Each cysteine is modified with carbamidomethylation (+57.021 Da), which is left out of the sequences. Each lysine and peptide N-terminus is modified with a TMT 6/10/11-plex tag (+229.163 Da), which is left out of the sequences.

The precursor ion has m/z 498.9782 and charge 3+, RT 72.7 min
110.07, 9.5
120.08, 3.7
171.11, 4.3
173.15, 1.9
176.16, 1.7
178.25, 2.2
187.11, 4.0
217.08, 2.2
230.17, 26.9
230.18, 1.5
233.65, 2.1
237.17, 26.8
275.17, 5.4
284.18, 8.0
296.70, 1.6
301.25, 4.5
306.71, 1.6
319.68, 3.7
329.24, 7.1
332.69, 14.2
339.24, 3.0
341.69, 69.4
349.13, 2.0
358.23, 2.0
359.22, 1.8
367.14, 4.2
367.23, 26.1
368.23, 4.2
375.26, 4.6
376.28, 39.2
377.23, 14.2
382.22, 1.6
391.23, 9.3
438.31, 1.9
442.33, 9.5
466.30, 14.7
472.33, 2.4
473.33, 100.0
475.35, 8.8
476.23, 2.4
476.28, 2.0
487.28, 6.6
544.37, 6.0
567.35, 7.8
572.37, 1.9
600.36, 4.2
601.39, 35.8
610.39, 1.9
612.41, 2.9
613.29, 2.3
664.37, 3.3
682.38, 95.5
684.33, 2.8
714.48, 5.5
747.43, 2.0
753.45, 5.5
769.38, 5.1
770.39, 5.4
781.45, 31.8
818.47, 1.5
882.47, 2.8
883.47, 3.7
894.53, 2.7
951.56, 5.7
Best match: HVTDVLGAPK - 0.99
Modified residues: only the fixed ones; Formula: C62[13C]8H117N15[15N]2O18; Monoisotopic mass: 1493.8972 Da; Bond coverage: 9 of 9; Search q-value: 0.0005; From protein: GAF modulated sigma54 specific transcriptional regulator, Fis family (Dhaf_3148, B8G1B8); Protein positions: 255-264; Protein's organism: Desulfitobacterium hafniense; Measured neutral mass: 1493.913 Da; Residues whose order the peaks leave open: none
Identified fragments: 473.33 -> y_2, 682.38 -> b_4, 341.69 -> b_4^2+, 376.28 -> y_1, 601.39 -> y_4, 781.45 -> b_5, 230.17 -> tag ion, 237.17 -> y_2^2+, 367.23 -> b_1, 466.30 -> b_2, 332.69 -> b_4-H2O^2+, 110.07 -> H immonium, 391.23 -> b_5^2+, 284.18 -> b_3^2+, 567.35 -> b_3, 544.37 -> y_3, 951.56 -> b_7, 714.48 -> y_5, 753.45 -> a_5, 275.17 -> b_3-H2O^2+, 171.11 -> int LG, 664.37 -> b_4-H2O, 339.24 -> a_1, 894.53 -> b_6, 217.08 -> int TD, 233.65 -> b_2^2+, 476.28 -> b_7^2+, 438.31 -> a_2, 382.22 -> b_5-H2O^2+

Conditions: This one is from Desulfitobacterium hafniense DCB-2. The sample: strain: DCB-2; material: cells; extract: OFF-Gel peptide fraction; fraction: 09. Proteins were cut into peptides with trypsin. These are HCD spectra acquired on Orbitrap Fusion Lumos.